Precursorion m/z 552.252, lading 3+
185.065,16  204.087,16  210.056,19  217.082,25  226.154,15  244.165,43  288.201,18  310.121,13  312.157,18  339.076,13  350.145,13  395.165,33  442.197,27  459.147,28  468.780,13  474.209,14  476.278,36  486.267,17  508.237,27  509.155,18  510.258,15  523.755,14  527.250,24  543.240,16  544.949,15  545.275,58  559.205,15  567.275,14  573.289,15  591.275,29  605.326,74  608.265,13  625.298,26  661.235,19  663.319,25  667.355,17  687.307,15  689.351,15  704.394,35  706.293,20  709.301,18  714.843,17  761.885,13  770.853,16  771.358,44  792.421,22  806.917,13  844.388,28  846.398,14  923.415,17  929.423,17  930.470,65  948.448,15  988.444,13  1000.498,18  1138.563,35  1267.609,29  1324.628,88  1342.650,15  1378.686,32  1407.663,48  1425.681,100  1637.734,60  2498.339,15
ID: GGDTGEAHPDVNFNPK
Estimated confidence: very likely
Could also be: -
Modifications: none
Elemental formula: C70H103N21O26
Intensity explained: 34%
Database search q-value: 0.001
From protein: ABC-type transport system periplasmicsubstrate-binding protein (Probable substrate phosphate) (phoX, Q9HS10)
Taxon: Halobacterium salinarum
Explained peaks: 244.165: y2 | 930.470: y8 | 1138.563: y10 | 1267.609: y11 | 1324.628: y12 | 1425.681: y13 | 770.853: y14++ | 706.293: b14++ | 226.154: y2-H2O | 625.298: y11-H2O++ | 1407.663: y13-H2O | 312.157: internal PDV | 350.145: internal HPD | 395.165: internal GEAH | 687.307: internal PDVNFN
Probable second peptide in the scan: TRVESGSETVESTLR/3 at m/z 550.95, with 288.201: y2 | 486.267: b4 | 605.326: y5 | 704.394: y6 | 846.398: b8

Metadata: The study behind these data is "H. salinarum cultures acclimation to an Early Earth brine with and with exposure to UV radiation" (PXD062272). Sample from Halobacterium salinarum NRC-1. Cell envelopes isolated by ultracentrifugation and sucrose gradient; proteins isolated by methanol/chloroform/water extraction, then reduced, alkylated, trypsin-digested and C18-desalted; reversed-phase UHPLC on ESI-Q-TOF (maXis II), positive mode, data-dependent MS/MS. Enzyme used for proteolysis: trypsin. The experiment used maXis as its mass spectrometer.